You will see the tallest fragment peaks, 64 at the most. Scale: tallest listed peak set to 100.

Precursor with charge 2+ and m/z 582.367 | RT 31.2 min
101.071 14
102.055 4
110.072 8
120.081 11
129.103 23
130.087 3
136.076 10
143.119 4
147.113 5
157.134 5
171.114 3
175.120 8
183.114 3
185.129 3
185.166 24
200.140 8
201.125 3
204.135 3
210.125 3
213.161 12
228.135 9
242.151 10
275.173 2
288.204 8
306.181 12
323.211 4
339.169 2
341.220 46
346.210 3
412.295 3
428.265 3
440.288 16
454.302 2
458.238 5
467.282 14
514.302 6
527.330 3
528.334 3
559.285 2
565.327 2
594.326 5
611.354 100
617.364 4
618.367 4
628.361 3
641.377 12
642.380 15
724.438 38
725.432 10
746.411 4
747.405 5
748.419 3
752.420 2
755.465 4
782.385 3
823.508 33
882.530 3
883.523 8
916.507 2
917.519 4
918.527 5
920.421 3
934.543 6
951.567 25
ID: VIQVLPPELR - 99%
Modifications: none; Calculated mass: 1162.7074 Da; Intensity explained: 67%; Protein: DNA mismatch repair protein MutL (mutL, Q72ET5); Protein positions: 12-21; Protein's organism: Nitratidesulfovibrio vulgaris; Residues whose order the peaks leave open: V1-I2, P7-E8
Marked peaks: 101.071 -> imm(Q); 102.055 -> imm(E); 175.120 -> y1; 185.166 -> a2; 200.140 -> QV-CO internal; 213.161 -> b2; 228.135 -> QV internal; 242.151 -> IQ internal; 288.204 -> y2; 306.181 -> y5^2; 323.211 -> b3-H2O; 341.220 -> b3; 412.295 -> a4; 440.288 -> b4; 454.302 -> IQVL internal; 467.282 -> y8-H2O^2; 514.302 -> y4; 594.326 -> y5-NH3; 611.354 -> y5; 724.438 -> y6; 823.508 -> y7; 934.543 -> y8-NH3; 951.567 -> y8
Another precursor seems to contribute: RTVAVNLAGIEGTLAAGK (3+), giving 147.113 -> y1; 204.135 -> y2; 275.173 -> y3; 346.210 -> y4; 428.265 -> b4; 527.330 -> b5; 617.364 -> y7; 641.377 -> b6; 746.411 -> y8

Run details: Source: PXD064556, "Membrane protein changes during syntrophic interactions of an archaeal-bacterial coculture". The study's record names Nitratidesulfovibrio vulgaris str. Hildenborough and Methanococcus maripaludis S2. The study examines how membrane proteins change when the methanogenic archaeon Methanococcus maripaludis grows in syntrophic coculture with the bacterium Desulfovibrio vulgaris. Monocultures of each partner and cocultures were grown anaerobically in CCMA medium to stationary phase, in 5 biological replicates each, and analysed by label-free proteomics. Recorded for this sample: material: whole cells; medium: CCMA medium, anaerobic, 37 °C; time: stationary phase. Digestion enzyme: trypsin. These are HCD spectra acquired on Orbitrap Exploris 480.